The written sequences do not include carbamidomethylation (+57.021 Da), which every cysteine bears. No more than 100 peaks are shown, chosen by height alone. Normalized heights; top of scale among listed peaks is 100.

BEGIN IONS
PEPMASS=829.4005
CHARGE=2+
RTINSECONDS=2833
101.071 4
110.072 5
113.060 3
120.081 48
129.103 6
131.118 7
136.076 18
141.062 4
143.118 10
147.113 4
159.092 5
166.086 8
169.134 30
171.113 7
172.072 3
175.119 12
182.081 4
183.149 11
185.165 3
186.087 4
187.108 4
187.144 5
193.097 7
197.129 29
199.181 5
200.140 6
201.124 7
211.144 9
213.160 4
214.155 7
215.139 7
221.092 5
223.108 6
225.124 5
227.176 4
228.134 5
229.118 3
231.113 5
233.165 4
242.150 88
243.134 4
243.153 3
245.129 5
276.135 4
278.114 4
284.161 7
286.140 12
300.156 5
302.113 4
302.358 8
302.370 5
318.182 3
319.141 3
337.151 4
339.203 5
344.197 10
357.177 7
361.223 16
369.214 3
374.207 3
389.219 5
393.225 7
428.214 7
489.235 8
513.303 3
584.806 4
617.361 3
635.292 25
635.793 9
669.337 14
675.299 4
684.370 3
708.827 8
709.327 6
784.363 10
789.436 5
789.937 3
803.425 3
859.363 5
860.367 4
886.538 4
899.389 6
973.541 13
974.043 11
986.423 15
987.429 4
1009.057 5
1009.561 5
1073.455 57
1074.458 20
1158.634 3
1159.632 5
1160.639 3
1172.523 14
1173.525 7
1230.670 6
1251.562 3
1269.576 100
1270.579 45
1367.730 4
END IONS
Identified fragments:
- a2, 101.071
- imm. F, 120.081
- int(GL-CO), 143.118
- int(PV-CO), 169.134
- int(GL), 171.113
- y1, 175.119
- int(VS), 187.108
- int(PV), 197.129
- a3, 214.155
- b3, 242.150
- b3 iso1, 243.153
- int(FP), 245.129
- int(PVS), 284.161
- int(GLF), 318.182
- int(FPV), 344.197
- a4, 361.223
- b4, 389.219
- y3, 393.225
- y11++, 635.292
- y11++ iso1, 635.793
- y5, 669.337
- y12++, 708.827
- y12++ iso1, 709.327
- y6, 784.363
- y7, 899.389
- y8, 986.423
- y8 iso1, 987.429
- y9, 1073.455
- y9 iso1, 1074.458
- y10, 1172.523
- y10 iso1, 1173.525
- y11-H2O, 1251.562
- y11, 1269.576
- y11 iso1, 1270.579
Call: AGLFPVSSDDFEAFR (secure)
Modifications: none
Chemical formula: C76H108N18O24
Monoisotopic mass: 1656.7784 Da
Error: +4.9 ppm
Explained intensity: 64%
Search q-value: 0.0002
Organism: Legionella pneumophila
Order taken from the database: A1-L3, F11-E12, A13-F14

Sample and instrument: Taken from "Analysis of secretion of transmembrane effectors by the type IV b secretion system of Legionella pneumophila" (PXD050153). Source species: Legionella pneumophila. Enzyme: trypsin. Precursors were fragmented using HCD; instrument: Q Exactive.